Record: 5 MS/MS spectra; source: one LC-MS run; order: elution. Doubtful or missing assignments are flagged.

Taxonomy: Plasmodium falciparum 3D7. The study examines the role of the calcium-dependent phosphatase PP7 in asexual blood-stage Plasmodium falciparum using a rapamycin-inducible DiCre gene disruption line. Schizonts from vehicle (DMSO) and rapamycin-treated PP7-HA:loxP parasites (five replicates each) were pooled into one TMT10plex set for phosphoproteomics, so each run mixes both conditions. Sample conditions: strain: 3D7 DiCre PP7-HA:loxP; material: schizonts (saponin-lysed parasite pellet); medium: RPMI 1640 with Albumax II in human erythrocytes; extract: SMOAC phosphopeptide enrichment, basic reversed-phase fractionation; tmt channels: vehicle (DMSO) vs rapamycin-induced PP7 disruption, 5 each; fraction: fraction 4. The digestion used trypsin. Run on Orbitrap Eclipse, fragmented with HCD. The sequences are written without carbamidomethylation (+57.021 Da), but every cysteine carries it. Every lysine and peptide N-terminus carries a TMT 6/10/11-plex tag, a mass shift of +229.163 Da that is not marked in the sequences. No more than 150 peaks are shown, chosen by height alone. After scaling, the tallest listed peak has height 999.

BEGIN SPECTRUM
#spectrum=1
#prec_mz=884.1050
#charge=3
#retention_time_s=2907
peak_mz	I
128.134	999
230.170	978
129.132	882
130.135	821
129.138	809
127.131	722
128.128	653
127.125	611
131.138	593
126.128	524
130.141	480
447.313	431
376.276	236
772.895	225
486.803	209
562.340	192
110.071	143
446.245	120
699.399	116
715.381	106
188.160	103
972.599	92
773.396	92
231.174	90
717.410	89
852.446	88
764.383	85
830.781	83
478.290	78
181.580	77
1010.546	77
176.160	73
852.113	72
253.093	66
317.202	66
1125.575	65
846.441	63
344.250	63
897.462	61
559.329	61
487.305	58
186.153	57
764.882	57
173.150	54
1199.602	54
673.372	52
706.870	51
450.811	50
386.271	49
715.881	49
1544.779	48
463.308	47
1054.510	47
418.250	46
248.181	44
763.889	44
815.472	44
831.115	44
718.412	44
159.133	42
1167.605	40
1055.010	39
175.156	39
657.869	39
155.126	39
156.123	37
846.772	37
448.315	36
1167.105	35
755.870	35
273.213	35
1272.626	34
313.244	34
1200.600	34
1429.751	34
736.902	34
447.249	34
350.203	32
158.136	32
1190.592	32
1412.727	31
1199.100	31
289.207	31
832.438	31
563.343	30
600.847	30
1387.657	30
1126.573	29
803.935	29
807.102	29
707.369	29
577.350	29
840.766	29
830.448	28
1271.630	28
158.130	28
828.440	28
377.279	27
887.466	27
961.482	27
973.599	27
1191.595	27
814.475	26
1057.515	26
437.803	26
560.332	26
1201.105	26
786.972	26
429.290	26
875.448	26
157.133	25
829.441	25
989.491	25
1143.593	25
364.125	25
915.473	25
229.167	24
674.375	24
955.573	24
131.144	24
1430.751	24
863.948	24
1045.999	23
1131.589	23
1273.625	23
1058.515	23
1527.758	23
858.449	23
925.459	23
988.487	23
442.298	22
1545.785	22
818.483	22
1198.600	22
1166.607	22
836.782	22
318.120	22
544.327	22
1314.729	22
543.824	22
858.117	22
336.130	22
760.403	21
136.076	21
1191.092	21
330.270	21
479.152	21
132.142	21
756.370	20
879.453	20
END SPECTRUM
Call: SELNSNNS(+79.97)IKEN(+0.98)GM(+15.99)NSK
Chance of being right: 70%
Other contenders: another sequence or form (confidence 30%)
Assigned peaks: reporter 126.128; reporter 127.125; reporter 127.131; reporter 128.128; reporter 128.134; reporter 129.132; reporter 129.138; reporter 130.135; reporter 130.141; reporter 131.138; reporter 131.144; reporter 13C 132.142; cleaved tag 230.170; cleaved tag 13C 231.174; a1 289.207; b1 317.202; y1 376.276; y1 13C 377.279; a2 418.250; b2 446.245; b2 13C 447.249; y2 463.308; b3 559.329; b3 13C 560.332; y3 577.350; b4 673.372; b4 13C 674.375; y5-CH4SO 717.410; y5-CH4SO 13C 718.412; b5 760.403; y5-NH3 764.383; y6-CH4SO 832.438; y7-CH4SO 961.482; b7 988.487; b7 13C 989.491; b8-H3PO4 1057.515; b8-H3PO4 13C 1058.515

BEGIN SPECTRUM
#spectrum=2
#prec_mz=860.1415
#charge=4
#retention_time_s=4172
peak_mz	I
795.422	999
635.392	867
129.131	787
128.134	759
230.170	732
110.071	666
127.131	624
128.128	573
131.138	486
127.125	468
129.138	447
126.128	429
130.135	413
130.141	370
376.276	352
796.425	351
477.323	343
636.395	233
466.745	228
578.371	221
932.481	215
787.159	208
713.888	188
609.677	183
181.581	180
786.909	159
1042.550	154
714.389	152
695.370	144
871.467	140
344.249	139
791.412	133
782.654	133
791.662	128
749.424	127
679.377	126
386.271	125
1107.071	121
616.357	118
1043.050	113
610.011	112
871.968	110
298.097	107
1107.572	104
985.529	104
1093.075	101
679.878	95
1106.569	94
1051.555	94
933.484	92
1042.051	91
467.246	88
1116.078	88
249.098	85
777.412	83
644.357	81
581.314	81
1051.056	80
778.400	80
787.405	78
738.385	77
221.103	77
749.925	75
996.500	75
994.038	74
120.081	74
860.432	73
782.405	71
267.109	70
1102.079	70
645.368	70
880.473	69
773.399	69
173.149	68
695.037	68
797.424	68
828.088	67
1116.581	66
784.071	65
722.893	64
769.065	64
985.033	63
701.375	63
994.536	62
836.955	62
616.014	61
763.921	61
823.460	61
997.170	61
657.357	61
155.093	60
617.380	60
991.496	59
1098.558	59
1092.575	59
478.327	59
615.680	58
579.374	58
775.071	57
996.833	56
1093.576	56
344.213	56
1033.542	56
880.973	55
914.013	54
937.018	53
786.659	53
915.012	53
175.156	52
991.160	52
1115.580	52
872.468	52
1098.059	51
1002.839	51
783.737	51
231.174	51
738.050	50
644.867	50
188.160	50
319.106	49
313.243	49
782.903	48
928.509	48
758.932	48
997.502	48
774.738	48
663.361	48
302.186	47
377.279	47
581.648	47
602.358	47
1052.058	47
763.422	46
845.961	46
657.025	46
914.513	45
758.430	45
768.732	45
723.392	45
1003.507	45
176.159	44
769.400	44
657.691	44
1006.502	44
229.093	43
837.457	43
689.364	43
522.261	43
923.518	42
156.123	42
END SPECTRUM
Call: REEETKGS(+79.97)S(+79.97)VFS(+79.97)INNEHCGTTK
Chance of being right: 65%
Other contenders: another sequence or form (confidence 35%)
Assigned peaks: imm(H) 110.071; imm(F) 120.081; reporter 126.128; reporter 127.125; reporter 127.131; reporter 128.128; reporter 128.134; reporter 129.131; reporter 129.138; reporter 130.135; reporter 130.141; reporter 131.138; int(NN) 229.093; cleaved tag 230.170; cleaved tag 13C 231.174; int(EH-H2O) 249.098; int(EH) 267.109; int(HC) 298.097; int(CGT) 319.106; y1 376.276; y1 13C 377.279; b1 386.271; y6^2+ 466.745; y6^2+ 13C 467.246; y2 477.323; y2 13C 478.327; y7-H2O^2+ 522.261; y3 578.371; y3 13C 579.374; b6^2+ 616.357; y4-H2O 617.380; y4 635.392; y4 13C 636.395; b3 644.357; b7^2+ 644.867; b7^2+ 13C 645.368; b8-H3PO4^2+ 679.377; b8-H3PO4^2+ 13C 679.878; b4 773.399; y5-H2O 777.412; y5-NH3 778.400; y5 795.422; y5 13C 796.425; y5 13C2 797.424; y6 932.481; y6 13C 933.484

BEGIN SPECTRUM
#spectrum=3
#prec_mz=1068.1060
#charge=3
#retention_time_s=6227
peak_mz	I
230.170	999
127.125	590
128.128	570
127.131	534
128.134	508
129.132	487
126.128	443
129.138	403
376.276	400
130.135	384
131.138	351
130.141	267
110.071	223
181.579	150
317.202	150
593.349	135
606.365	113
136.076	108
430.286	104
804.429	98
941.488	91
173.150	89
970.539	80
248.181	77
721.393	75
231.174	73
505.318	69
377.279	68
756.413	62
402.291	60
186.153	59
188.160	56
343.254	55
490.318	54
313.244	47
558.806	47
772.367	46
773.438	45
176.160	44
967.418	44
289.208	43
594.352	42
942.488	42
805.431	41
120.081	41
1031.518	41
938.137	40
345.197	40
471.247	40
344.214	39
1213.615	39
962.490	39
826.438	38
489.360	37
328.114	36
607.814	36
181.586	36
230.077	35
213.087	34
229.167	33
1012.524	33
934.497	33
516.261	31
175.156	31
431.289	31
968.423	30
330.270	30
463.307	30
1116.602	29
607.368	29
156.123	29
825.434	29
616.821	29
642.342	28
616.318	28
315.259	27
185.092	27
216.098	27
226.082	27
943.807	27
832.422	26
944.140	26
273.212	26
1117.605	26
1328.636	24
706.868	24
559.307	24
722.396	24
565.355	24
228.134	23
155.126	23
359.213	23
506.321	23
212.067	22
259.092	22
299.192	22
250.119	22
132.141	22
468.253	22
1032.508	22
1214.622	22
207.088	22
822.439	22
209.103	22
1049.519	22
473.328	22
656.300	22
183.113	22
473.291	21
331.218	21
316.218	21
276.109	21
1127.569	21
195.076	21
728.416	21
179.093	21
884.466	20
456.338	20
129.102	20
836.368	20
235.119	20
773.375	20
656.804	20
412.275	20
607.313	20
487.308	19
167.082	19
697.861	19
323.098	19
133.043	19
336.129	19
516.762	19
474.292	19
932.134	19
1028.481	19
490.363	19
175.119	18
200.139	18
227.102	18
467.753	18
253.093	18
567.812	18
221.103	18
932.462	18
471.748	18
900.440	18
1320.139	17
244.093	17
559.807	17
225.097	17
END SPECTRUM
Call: SIYYS(+79.97)HSLS(+79.97)PT(+79.97)CLNAHT(+79.97)DTEK
Chance of being right: 40%
Other contenders: SIYYS(+79.97)HS(+79.97)LS(+79.97)PTCLNAHT(+79.97)DTEK (confidence 25%); SIYYSHS(+79.97)LS(+79.97)PT(+79.97)CLNAHT(+79.97)DTEK (confidence 20%); SIYYS(+79.97)HS(+79.97)LSPT(+79.97)CLNAHT(+79.97)DTEK (confidence 5%)
Assigned peaks under the best match: imm(H) 110.071; reporter 126.128; reporter 127.125; reporter 127.131; reporter 128.128; reporter 128.134; reporter 129.132; reporter 129.138; reporter 130.135; reporter 130.141; reporter 131.138; reporter 13C 132.141; imm(C(cam)) 133.043; imm(Y) 136.076; cleaved tag 230.170; cleaved tag 13C 231.174; a1 289.208; b1 317.202; y1 376.276; y1 13C 377.279; a2 402.291; b2-H2O 412.275; b2 430.286; b2 13C 431.289; y6-H3PO4^2+ 471.247; y6-H3PO4^2+ 13C 471.748; y2-H2O 487.308; y2 505.318; y2 13C 506.321; a3 565.355; b3 593.349; b3 13C 594.352; y3 606.365; y3 13C 607.368; y4 721.393; y4 13C 722.396; a4 728.416; b4 756.413; y5-H3PO4 804.429; y5-H3PO4 13C 805.431; b5-H3PO4 825.434; y6-H3PO4 941.488; y6-H3PO4 13C 942.488; b6-H3PO4 962.490; y7-H3PO4 1012.524; b7-H3PO4 1049.519

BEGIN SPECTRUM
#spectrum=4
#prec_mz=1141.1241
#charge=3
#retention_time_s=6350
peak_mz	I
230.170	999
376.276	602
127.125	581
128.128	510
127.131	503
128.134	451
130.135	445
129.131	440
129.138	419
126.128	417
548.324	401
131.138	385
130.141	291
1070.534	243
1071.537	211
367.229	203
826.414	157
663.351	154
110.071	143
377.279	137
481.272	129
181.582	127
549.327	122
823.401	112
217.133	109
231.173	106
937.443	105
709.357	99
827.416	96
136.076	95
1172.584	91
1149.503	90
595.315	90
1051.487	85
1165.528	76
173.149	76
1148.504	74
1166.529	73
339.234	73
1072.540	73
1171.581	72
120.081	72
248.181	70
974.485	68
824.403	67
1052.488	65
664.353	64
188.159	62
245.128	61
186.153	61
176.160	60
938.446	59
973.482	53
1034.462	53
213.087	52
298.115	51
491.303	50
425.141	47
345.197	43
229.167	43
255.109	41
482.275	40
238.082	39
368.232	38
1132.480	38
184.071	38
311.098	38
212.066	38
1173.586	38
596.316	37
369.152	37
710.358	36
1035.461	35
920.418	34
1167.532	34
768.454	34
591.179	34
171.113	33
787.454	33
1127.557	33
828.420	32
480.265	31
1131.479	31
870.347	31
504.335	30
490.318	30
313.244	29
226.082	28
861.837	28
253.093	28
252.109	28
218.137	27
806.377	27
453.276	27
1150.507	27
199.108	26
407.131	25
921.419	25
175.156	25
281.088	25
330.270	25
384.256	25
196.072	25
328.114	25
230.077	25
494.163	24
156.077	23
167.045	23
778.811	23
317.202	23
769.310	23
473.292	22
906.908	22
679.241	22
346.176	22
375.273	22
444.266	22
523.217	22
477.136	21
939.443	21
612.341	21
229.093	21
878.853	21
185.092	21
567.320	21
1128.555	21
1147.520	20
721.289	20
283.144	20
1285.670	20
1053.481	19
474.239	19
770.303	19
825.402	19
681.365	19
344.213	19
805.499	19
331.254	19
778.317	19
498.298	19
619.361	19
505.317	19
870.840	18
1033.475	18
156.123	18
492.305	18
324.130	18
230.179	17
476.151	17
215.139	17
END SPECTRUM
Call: HNNNNNNNS(+79.97)S(+79.97)GDNS(+79.97)NAITPFYDGDK
Chance of being right: 75%
Other contenders: HNNNNNNNS(+79.97)S(+79.97)GDNSNAIT(+79.97)PFYDGDK (confidence 5%); another sequence or form (confidence 20%)
Assigned peaks under the best match: imm(H) 110.071; imm(F) 120.081; reporter 126.128; reporter 127.125; reporter 127.131; reporter 128.128; reporter 128.134; reporter 129.131; reporter 129.138; reporter 130.135; reporter 130.141; reporter 131.138; imm(Y) 136.076; int(TP-CO) 171.113; int(TP) 199.108; int(IT) 215.139; int(PF-CO) 217.133; int(PF-CO) 13C 218.137; int(NN) 229.093; int(DN) 230.077; cleaved tag 230.170; cleaved tag 13C 231.173; int(PF) 245.128; a1 339.234; b4-H2O^2+ 346.176; b1 367.229; b1 13C 368.232; y1 376.276; y1 13C 377.279; a2 453.276; y2-H2O 473.292; b2 481.272; b2 13C 482.275; y2 491.303; y2 13C 492.305; int(PFYD) 523.217; y3 548.324; y3 13C 549.327; a3 567.320; b3 595.315; b3 13C 596.316; y4 663.351; y4 13C 664.353; a4 681.365; b4 709.357; b4 13C 710.358; b5-NH3 806.377; b5 823.401; b5 13C 824.403; b5 13C2 825.402; y5 826.414; y5 13C 827.416; y5 13C2 828.420; b6-NH3 920.418; b6-NH3 13C 921.419; b6 937.443; b6 13C 938.446; b6 13C2 939.443; y6 973.482; b7-H2O 1033.475; b7-NH3 1034.462; b7-NH3 13C 1035.461; b7 1051.487; b7 13C 1052.488; y7 1070.534; y7 13C 1071.537; y7 13C2 1072.540; b8-H2O 1147.520; b8-NH3 1148.504; b8-NH3 13C 1149.503; b8-NH3 13C2 1150.507; b8 1165.528; b8 13C 1166.529; b8 13C2 1167.532; y8 1171.581; y8 13C 1172.584; y8 13C2 1173.586

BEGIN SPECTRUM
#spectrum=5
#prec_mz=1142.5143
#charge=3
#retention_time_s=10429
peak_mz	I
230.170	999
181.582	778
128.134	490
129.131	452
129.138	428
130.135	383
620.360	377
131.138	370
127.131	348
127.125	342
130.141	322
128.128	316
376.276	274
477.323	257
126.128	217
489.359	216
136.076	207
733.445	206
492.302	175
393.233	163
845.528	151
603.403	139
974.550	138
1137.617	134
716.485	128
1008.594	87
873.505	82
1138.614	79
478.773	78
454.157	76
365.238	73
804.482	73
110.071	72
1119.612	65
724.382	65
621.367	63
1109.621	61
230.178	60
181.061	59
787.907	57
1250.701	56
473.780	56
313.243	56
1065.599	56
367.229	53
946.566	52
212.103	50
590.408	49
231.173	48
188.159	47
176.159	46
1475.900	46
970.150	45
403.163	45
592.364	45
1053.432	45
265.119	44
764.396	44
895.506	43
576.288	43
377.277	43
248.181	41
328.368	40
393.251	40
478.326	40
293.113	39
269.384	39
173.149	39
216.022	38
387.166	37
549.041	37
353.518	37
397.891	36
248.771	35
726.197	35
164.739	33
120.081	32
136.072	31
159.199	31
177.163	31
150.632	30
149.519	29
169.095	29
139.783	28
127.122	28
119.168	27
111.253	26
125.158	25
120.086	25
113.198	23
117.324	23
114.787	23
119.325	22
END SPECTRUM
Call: YVQLAS(+79.97)TYLS(+79.97)AS(+79.97)DEYEQYELNKI
Chance of being right: 35%
Other contenders: YVQLAS(+79.97)TYLSAS(+79.97)DEY(+79.97)EQYELNKI (confidence 20%); YVQLAS(+79.97)TYLS(+79.97)ASDEY(+79.97)EQYELNKI (confidence 20%); YVQLAST(+79.97)YLS(+79.97)AS(+79.97)DEYEQYELNKI (confidence 10%); another sequence or form (confidence 15%)
Assigned peaks under the best match: reporter 126.128; reporter 127.122; reporter 127.125; reporter 127.131; reporter 128.128; reporter 128.134; reporter 129.131; reporter 129.138; reporter 130.135; reporter 130.141; reporter 131.138; imm(Y) 136.076; cleaved tag 230.170; cleaved tag 13C 231.173; a1 365.238; b1 393.233; y2 489.359; b2 492.302; a3 592.364; y3 603.403; b3 620.360; b3 13C 621.367; y4 716.485; b4 733.445; b5 804.482; y5 845.528; b6-H3PO4 873.505; b7-H3PO4 974.550; y6 1008.594; b8-H3PO4 1137.617; b8-H3PO4 13C 1138.614; b9-H3PO4 1250.701